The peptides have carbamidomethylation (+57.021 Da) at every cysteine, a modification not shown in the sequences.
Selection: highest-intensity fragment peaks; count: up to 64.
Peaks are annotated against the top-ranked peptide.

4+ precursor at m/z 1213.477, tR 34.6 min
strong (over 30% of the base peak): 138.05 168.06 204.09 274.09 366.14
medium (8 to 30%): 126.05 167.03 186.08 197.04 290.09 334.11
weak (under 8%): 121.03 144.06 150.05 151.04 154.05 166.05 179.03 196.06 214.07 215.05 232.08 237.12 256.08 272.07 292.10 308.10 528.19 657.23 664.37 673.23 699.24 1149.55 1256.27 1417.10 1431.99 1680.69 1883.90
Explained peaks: nothing assigned
First choice: no confident match
Precursor neutral mass: 4849.879 Da

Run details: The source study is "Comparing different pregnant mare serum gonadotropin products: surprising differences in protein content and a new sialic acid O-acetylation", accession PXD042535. The sample was obtained from Equus caballus. The study compares the protein composition and the site-specific N-glycosylation of four commercial pregnant mare serum gonadotropin (equine chorionic gonadotropin) products by proteomics. Each product is one run, analysed for protein identification and glycopeptides. Sample details: material: pregnant mare serum gonadotropin product; product: company B. Digestion was done with trypsin. What were the spectra measured on? Q Exactive.